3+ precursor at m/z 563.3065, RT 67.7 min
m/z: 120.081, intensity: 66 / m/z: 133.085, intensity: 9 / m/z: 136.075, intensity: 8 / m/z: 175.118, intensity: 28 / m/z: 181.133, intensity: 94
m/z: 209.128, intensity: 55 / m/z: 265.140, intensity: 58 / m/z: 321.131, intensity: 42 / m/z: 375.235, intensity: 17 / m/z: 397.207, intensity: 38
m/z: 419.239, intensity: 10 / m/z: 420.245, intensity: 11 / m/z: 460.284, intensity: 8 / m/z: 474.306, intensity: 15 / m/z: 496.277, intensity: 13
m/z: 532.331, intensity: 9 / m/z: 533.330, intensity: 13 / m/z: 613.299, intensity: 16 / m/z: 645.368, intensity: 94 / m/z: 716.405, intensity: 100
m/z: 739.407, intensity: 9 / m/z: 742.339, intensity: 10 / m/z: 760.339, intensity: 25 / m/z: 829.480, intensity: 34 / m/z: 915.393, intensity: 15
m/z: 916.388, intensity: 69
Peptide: ESFPGLEVIAGNVVTR
Est. probability: 0.90
Theoretical neutral mass: 1686.8941 Da
Share of listed intensity explained: 52%
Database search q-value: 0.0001
Protein match: Inosine-5'-monophosphate dehydrogenase 2 (IMD2, P38697)
Position in protein: 296-311
Precursor neutral mass: 1686.898 Da
Order not fixed by the main ion series: E1-E7, G11-N12, V14-T15
Annotation:
m/z: 120.081, intensity: 66, ion: Imm-F / m/z: 133.085, intensity: 9, ion: n/a / m/z: 136.075, intensity: 8, ion: n/a / m/z: 175.118, intensity: 28, ion: y1 / m/z: 181.133, intensity: 94, ion: n/a
m/z: 209.128, intensity: 55, ion: n/a / m/z: 265.140, intensity: 58, ion: n/a / m/z: 321.131, intensity: 42, ion: n/a / m/z: 375.235, intensity: 17, ion: y3 / m/z: 397.207, intensity: 38, ion: internal PGLE
m/z: 419.239, intensity: 10, ion: n/a / m/z: 420.245, intensity: 11, ion: n/a / m/z: 460.284, intensity: 8, ion: n/a / m/z: 474.306, intensity: 15, ion: y4 / m/z: 496.277, intensity: 13, ion: internal PGLEV
m/z: 532.331, intensity: 9, ion: n/a / m/z: 533.330, intensity: 13, ion: n/a / m/z: 613.299, intensity: 16, ion: b6-H2O / m/z: 645.368, intensity: 94, ion: y6 / m/z: 716.405, intensity: 100, ion: y7
m/z: 739.407, intensity: 9, ion: n/a / m/z: 742.339, intensity: 10, ion: b7-H2O / m/z: 760.339, intensity: 25, ion: b7 / m/z: 829.480, intensity: 34, ion: y8 / m/z: 915.393, intensity: 15, ion: n/a
m/z: 916.388, intensity: 69, ion: n/a

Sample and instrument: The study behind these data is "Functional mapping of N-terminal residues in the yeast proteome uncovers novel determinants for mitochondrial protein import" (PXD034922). Sampled organism(s): Saccharomyces cerevisiae. Recorded for this sample: strain: BY4741; material: cells; genotype: ARD1-protein A tagged; treatment: bait Ard1p (NatA); extract: IgG affinity purification of translating ribosomes (sel-TRAP). Cleaved with trypsin. Instrument: Q Exactive (fragmentation by HCD).